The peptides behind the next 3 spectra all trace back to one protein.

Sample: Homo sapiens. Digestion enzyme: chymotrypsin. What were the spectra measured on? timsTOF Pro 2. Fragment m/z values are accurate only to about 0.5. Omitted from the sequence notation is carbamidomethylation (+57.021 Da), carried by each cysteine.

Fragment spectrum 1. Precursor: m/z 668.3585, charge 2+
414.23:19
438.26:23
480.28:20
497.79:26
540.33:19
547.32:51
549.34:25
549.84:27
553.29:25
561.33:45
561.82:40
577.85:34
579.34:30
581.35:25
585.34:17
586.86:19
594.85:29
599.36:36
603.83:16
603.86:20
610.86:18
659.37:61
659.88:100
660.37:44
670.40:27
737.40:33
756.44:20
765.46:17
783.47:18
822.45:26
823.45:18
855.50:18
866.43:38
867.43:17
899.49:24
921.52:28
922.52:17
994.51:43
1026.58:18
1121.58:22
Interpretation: ELVKEAIDKAGY
Assignment confidence: 99%
Interpreted peaks: 659.37 precursor-H2O(2+); 547.32 y10(2+); 994.51 y9; 866.43 y8; 599.36 b5; 577.85 b11(2+); 737.40 y7; 670.40 b6; 497.79 y9(2+); 549.34 b10(2+); 553.29 y5; 581.35 b5-H2O; 438.26 y4; 603.86 y11(2+); 1026.58 b9; 783.47 b7; 765.46 b7-H2O; 867.43 y8+i

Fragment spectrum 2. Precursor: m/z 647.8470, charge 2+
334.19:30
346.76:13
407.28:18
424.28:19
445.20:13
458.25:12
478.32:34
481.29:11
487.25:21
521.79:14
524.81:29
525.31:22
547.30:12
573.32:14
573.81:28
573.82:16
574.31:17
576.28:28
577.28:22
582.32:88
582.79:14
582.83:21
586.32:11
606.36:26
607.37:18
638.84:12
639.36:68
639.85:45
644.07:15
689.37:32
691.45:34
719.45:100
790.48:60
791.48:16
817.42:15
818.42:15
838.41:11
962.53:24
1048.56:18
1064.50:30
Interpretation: RHIAQLAGNSDL
Assignment confidence: 99%
Interpreted peaks: 719.45 b6; 582.32 b11(2+); 790.48 b7; 478.32 b4; 689.37 y7; 334.19 y3; 524.81 b10(2+); 576.28 y6; 606.36 b5; 487.25 y5-H2O; 424.28 b8(2+); 407.28 b3; 1048.56 b10; 791.48 b7+i; 817.42 y8; 638.84 precursor-H2O(2+); 481.29 b9(2+)

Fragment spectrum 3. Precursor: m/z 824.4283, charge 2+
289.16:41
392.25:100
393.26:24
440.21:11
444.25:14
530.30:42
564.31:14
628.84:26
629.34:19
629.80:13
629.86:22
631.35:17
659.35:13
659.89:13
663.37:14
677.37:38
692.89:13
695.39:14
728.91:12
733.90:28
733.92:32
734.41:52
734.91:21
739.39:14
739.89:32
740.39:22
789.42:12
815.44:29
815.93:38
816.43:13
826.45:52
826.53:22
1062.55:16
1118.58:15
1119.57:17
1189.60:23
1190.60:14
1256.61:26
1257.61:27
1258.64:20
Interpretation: AVCKAGAAERELPLY
Assignment confidence: 99%
Interpreted peaks: 392.25 y3; 530.30 b5; 677.37 b13(2+); 733.92 b14(2+); 815.44 precursor-H2O(2+); 628.84 b12(2+); 1256.61 b12; 393.26 y3+i; 1189.60 y11; 1118.58 y10; 1190.60 y11+i; 739.39 y13(2+); 659.35 y12(2+)

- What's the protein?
  Gamma-enolase (ENO2, P09104).

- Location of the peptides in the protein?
  AVCKAGAAERELPLY (117-131), RHIAQLAGNSDL (132-143), ELVKEAIDKAGY (225-236).

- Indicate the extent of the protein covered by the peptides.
  That is 39 of 434 residues, so 9%.